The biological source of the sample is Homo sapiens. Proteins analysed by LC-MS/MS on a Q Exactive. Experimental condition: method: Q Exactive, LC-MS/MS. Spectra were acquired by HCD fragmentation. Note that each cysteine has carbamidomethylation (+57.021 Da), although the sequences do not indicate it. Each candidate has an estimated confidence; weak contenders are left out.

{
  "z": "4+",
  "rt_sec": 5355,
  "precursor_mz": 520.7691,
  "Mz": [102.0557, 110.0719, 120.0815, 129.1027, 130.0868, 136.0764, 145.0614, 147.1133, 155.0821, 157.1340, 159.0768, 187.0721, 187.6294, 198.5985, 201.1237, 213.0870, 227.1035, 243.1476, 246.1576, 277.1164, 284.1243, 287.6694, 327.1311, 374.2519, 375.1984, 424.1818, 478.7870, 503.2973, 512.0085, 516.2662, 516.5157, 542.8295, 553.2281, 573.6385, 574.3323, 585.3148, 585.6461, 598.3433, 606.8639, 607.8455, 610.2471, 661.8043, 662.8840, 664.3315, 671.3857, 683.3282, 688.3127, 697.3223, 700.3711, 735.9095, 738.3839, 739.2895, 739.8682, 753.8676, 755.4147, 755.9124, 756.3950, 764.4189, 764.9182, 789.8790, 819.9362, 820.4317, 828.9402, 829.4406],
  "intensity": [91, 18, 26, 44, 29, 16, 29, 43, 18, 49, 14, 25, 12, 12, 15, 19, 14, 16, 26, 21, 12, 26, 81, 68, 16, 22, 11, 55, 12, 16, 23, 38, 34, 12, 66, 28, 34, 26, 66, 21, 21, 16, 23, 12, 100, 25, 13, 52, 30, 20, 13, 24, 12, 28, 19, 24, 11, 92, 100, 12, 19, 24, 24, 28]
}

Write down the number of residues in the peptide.
The peptide is 20 residues long.

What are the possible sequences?
PN[+0.9840]GGPEGEEQIRGALAEARK
Confidence: 99%

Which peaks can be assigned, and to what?
764.9182 -> y14^2 M+1, 671.3857 -> y12^2, 764.4189 -> y14^2, 102.0557 -> immonium E, 327.1311 -> b4, 374.2519 -> y3, 606.8639 -> y11^2, 574.3323 -> y5, 503.2973 -> y4, 697.3223 -> b14^2, 129.1027 -> y1-H2O, 147.1133 -> y1, 542.8295 -> y10^2, 585.6461 -> y16^3 M+1, 553.2281 -> b6, 130.0868 -> y1-NH3, 829.4406 -> y15^2 M+1, 585.3148 -> y16^3, 753.8676 -> b15^2, 598.3433 -> y11-NH3^2, 287.6694 -> y5^2, 187.0721 -> internal EG, 755.9124 -> y14-NH3^2, 820.4317 -> y15-NH3^2, 739.2895 -> b8, 828.9402 -> y15^2, 516.5157 -> p-NH3^4, 424.1818 -> b5, 610.2471 -> b7, 735.9095 -> y13^2, 755.4147 -> y14-H2O^2, 213.0870 -> b2, 819.9362 -> y15-H2O^2, 155.0821 -> internal GP, 516.2662 -> p-H2O^4, 661.8043 -> b13^2, 243.1476 -> y4-H2O^2, 227.1035 -> internal PE, 159.0768 -> internal EG-CO, 688.3127 -> b14-H2O^2, 187.6294 -> y3^2, 284.1243 -> internal GPE